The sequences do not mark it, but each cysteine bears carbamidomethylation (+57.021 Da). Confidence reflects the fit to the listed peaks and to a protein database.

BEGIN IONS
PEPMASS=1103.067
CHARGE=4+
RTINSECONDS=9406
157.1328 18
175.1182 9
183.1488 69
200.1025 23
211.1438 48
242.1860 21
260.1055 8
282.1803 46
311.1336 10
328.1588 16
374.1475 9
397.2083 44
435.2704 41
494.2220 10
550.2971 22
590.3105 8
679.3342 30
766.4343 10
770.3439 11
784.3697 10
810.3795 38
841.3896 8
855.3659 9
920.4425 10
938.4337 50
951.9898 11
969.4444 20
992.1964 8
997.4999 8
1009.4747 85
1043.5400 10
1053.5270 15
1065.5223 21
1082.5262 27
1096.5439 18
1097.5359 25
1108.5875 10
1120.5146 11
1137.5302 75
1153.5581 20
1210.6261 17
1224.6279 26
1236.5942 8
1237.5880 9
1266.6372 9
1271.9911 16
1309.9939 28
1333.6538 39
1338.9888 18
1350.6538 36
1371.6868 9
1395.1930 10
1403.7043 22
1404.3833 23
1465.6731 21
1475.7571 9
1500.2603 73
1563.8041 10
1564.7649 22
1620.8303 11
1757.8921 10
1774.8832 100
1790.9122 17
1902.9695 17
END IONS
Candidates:
- LAPLADNM(ox)QAQLKPLAENMQAQLKPLVDNVQAQMEDLFR picked at isotope +1 (50%)
- LAPLADNM(ox)QAQLKPLAEN(deam)MQAQLKPLVDNVQAQMEDLFR (15%)
- LAPLADNMQAQLKPLAENM(ox)QAQ(deam)LKPLVDNVQAQMEDLFR (10%)
- LAPLADNM(ox)QAQLKPLAENMQAQ(deam)LKPLVDNVQAQMEDLFR (10%)
Precursor neutral mass: 4408.239 Da (M+1 peak)
Peaks accounted for under the best match: 157.13 [a2] | 175.12 [y1] | 183.15 [PL-CO internal] | 200.10 [QA internal] | 211.14 [PL internal] | 242.19 [LK internal] | 260.11 [MQ internal] | 282.18 [b3] | 328.16 [QAQ internal] | 374.15 [NMQ internal] | 397.21 [PLAD internal] | 435.27 [y3] | 550.30 [y4] | 679.33 [y5] | 810.38 [y6] | 938.43 [y7] | 951.99 [y16++] | 1009.47 [y8] | 1120.51 [y9-NH3] | 1137.53 [y9] | 1236.59 [y10] | 1237.59 [y10 M+1] | 1350.65 [y11] | 1465.67 [y12] | 1563.80 [y27++] | 1774.88 [y15] | 1790.91 [b33-H2O++] | 1902.97 [y16]

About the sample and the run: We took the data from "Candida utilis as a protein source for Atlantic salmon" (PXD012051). Organism of origin: Salmo salar. Atlantic salmon were fed a fishmeal control diet or diets with soybean meal and/or Candida utilis yeast to study distal intestine responses and plasma proteome changes. Plasma from four fish per diet (fishmeal, soybean meal, soybean meal plus 200 g/kg C. utilis, fishmeal plus 200 g/kg C. utilis) was sampled after 30 days of feeding and analysed by label-free proteomics. For digestion, trypsin was used. Recorded on Q Exactive.